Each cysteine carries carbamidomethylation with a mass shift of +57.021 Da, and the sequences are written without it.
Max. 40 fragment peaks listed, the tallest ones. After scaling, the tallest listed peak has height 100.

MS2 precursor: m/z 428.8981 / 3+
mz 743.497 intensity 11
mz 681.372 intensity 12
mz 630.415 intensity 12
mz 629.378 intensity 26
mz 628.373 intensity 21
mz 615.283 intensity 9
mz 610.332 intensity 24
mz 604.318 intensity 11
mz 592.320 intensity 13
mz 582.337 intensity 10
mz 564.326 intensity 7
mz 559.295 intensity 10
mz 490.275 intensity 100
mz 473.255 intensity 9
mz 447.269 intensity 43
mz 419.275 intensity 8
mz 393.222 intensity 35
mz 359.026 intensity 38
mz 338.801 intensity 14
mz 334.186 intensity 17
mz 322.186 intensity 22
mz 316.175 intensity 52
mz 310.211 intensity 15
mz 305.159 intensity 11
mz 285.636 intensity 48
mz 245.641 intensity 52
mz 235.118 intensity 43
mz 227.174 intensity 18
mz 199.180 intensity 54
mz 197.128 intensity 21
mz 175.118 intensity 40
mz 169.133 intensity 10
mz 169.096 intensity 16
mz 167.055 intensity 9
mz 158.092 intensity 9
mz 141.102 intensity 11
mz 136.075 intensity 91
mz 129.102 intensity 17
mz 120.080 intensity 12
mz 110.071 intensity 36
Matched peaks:
- y1, 175.118
- y2, 322.186
- y3, 393.222
- y4, 490.275
- y4²⁺, 245.641
- y5, 604.318
- b2, 235.118
- b3, 334.186
- b4, 447.269
- b5, 610.332
- b6, 681.372
- y1-NH3, 158.092
- y2-NH3, 305.159
- b3-H2O, 316.175
- b5-H2O, 592.320
- a4, 419.275
- a5, 582.337
- internal PA-CO, 141.102
- internal PA, 169.096
- internal PV-CO, 169.133
- internal PV, 197.128
- internal PVI, 310.211
- immonium H, 110.071
- immonium F, 120.080
- immonium Y, 136.075
Candidate peptides:
* HPVIYANPAFR (very high)
Chemical formula: C61H89N17O14 | Calculated mass: 1283.6775 Da | Precursor mass error: -3.9 ppm | Matched intensity: 70% | Bond coverage: 9 of 10 | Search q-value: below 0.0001 | Species: Nitrospira moscoviensis | Order not fixed by the main ion series: H1-P2

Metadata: The sample was obtained from Nitrospira moscoviensis. Sample conditions: run type: fraction series; strain: M-1; genome: NZ_CP011801.1; material: cells; medium: NOB mineral salts medium with nitrite; setting: membrane bioreactor, steady state; extract: soluble protein fraction, high pH reversed-phase fractionated; fraction: high pH fraction 6. Proteins were digested with trypsin. Mass spectrometer: Q Exactive.